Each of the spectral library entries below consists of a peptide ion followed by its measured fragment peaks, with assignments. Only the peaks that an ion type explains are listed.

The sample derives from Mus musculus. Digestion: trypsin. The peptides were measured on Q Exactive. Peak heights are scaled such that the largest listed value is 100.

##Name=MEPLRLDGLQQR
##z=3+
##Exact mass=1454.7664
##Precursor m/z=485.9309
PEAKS
101.07 / 7% (immonium Q)
102.06 / 5% (immonium E)
104.05 / 49% (immonium M)
112.09 / 4% (immonium R-NH3)
175.12 / 18% (y1+)
183.15 / 10% (internal PL-CO)
211.14 / 6% (internal PL)
233.10 / 31% (a2+)
261.09 / 11% (b2+)
399.24 / 7% (y10+++)
431.24 / 6% (y3+)
448.22 / 6% (b8-NH3++)
541.31 / 4% (y9-NH3++)
549.82 / 10% (y9++)
589.84 / 8% (y10-NH3++)
595.36 / 8% (internal PLRLD)
598.35 / 100% (y10++)
601.34 / 15% (y5+)
652.38 / 5% (internal PLRLDG)
653.87 / 5% (y11-H2O++)
654.37 / 5% (y11-H2O++ M+1)
662.87 / 10% (y11++)
728.40 / 9% (parent++)
$$$$
Confidence in the match: 0.99

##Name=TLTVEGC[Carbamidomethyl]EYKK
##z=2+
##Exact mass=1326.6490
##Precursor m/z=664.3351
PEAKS
102.06 / 8% (immonium E)
129.10 / 62% (y1-H2O+)
130.09 / 11% (y1-NH3+)
133.04 / 9% (immonium C(cam))
136.08 / 27% (immonium Y)
147.11 / 46% (y1+)
187.14 / 100% (a2+)
215.14 / 43% (b2+)
316.19 / 9% (b3+)
421.21 / 14% (internal EYK)
655.82 / 10% (parent-NH3++)
784.36 / 15% (y6+)
913.40 / 16% (y7+)
1113.52 / 14% (y9+)
$$$$
Confidence in the match: 0.98

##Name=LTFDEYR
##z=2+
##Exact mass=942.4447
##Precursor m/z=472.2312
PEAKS
74.06 / 6% (immonium T)
84.05 / 4% (immonium E-H2O)
86.10 / 100% (immonium L/I)
88.04 / 3% (immonium D)
102.06 / 6% (immonium E)
112.09 / 3% (immonium R-NH3)
120.08 / 39% (immonium F)
136.08 / 12% (immonium Y)
158.09 / 5% (y1-NH3+)
175.12 / 21% (y1+)
187.14 / 25% (a2+)
197.13 / 3% (b2-H2O+)
215.14 / 9% (b2+)
263.10 / 3% (internal FD)
321.16 / 4% (y2-NH3+)
338.18 / 13% (y2+)
392.15 / 2% (internal FDE)
467.23 / 13% (y3+)
582.25 / 12% (y4+)
712.29 / 2% (y5-NH3+)
729.32 / 23% (y5+)
830.37 / 12% (y6+)
$$$$
Confidence in the match: 0.99